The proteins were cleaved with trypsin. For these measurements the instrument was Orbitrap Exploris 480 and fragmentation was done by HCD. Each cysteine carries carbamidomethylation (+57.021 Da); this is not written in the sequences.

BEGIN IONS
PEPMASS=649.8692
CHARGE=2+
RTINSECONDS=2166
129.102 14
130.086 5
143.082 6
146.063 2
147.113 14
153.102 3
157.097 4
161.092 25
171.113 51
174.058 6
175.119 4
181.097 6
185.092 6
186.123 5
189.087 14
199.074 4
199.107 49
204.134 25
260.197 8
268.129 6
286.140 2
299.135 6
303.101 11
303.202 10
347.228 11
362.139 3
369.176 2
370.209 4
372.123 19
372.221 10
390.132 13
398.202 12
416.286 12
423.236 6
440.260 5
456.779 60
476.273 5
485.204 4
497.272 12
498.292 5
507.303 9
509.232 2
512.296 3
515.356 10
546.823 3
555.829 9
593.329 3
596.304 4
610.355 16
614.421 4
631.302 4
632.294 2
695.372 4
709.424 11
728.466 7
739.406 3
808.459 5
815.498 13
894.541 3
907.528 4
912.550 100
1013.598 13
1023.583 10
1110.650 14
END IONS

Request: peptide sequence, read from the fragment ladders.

The 2+ precursor at m/z 649.8692 corresponds to a neutral mass of 1297.724 Da.

The y series is read from the C-terminus and starts from water plus a proton (19.018):
y1 147.113: +128.095 = K
y2 204.134: +57.021 = G
y3 303.202: +99.068 = V
y4 416.286: +113.084 = L/I
y5 515.356: +99.070 = V
y6 614.421: +99.065 = V
y7 728.466: +114.045 = N
y8 815.498: +87.032 = S
y9 912.550: +97.052 = P
y10 1013.598: +101.048 = T
y11 1110.650: +97.052 = P
Between the last y ion and the whole peptide (MH+): 188.08 = a gap that could be G + M, or S + T

The b series is read from the N-terminus and starts from a proton (1.007):
b2 189.087: +188.080 = a gap that could be G + M, or S + T
b3 286.140: +97.053 = P

That gives (188.080 Da)PTPSNVVLVGK; these steps do not settle the rest. L is written for L/I.

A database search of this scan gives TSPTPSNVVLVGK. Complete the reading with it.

- TS: calculated 188.080, observed 188.080
Its calculated mass is 1297.724 Da, and the precursor gives 1297.724.

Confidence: 0.99
Assignments: 129.10 -> y1-18, 130.09 -> y1-17, 147.11 -> y1, 157.10 -> internal VG, 161.09 -> a2, 171.11 -> internal PT-28, 181.10 -> internal PT-18, 185.09 -> internal SP, 186.12 -> y2-18, 189.09 -> b2, 199.11 -> internal PT, 204.13 -> y2, 268.13 -> b3-18, 286.14 -> b3, 299.14 -> internal PSN, 303.20 -> y3, 369.18 -> b4-18, 398.20 -> internal PSNV, 416.29 -> y4, 456.78 -> y9^2, 497.27 -> internal PSNVV, 498.29 -> y10-18^2, 507.30 -> y10^2, 515.36 -> y5, 546.82 -> y11-18^2, 555.83 -> y11^2, 596.30 -> internal PTPSNV, 610.36 -> internal PSNVVL, 614.42 -> y6, 728.47 -> y7, 815.50 -> y8, 894.54 -> y9-18, 912.55 -> y9, 1013.60 -> y10, 1110.65 -> y11